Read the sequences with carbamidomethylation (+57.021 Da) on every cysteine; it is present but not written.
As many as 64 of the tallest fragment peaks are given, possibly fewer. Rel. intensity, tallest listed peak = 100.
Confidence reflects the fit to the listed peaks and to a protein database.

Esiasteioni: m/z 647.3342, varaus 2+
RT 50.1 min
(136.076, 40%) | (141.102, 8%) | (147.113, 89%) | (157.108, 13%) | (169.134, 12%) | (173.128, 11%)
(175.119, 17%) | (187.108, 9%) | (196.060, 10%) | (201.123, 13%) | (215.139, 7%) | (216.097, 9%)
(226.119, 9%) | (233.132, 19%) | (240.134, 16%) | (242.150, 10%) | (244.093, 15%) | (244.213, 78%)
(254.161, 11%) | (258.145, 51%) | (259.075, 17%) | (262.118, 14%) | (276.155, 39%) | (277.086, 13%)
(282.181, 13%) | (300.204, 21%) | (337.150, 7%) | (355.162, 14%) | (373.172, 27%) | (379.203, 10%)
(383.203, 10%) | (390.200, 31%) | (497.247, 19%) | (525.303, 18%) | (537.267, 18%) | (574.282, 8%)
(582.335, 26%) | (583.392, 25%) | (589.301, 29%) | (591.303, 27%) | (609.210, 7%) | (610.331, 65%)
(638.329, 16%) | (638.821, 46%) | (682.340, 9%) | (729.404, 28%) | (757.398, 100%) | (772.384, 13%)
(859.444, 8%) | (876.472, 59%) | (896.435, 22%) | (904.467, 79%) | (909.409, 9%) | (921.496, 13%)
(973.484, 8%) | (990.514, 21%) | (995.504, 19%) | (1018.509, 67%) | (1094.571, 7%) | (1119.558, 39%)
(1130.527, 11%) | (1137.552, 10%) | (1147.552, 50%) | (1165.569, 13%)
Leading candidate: RPENIFFNEK
Estimated confidence: 0.99
Monoisotopic mass: 1292.6513 Da
Mass error: +1.9 ppm
Explained intensity: 62%
Backbone bonds with an ion: 9 of 9
Protein: TNase-like domain-containing protein (EHI_005150, C4M0A8)
Organism: Entamoeba histolytica
Residues whose order the peaks leave open: none
Peak annotations: y1 (147.113); int EN-CO (216.097); int EN (244.093); b2 (254.161); y2-H2O (258.145); int FN (262.118); y2 (276.155); y3-NH3 (373.172); b6++ (379.203); b3 (383.203); y3 (390.200); b4 (497.247); y4 (537.267); b9++ (574.282); a5 (582.335); b5 (610.331); precursor-H2O++ (638.329); precursor-NH3++ (638.821); a6 (729.404); b6 (757.398); a7 (876.472); b7 (904.467); a8 (990.514); b8 (1018.509); a9 (1119.558); b9-NH3 (1130.527); y9 (1137.552); b9 (1147.552)

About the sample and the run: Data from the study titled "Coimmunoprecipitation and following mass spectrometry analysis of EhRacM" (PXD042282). The sample under study is from Entamoeba histolytica HM-1:IMSS. Recorded for this sample: strain: HM-1:IMSS; material: trophozoites; genotype: empty vector (pEhEx-HA mock); treatment: DSP crosslinking; medium: BIS medium; extract: anti-HA co-immunoprecipitation eluate. Digestion protease: trypsin. MS used: Orbitrap Fusion Lumos.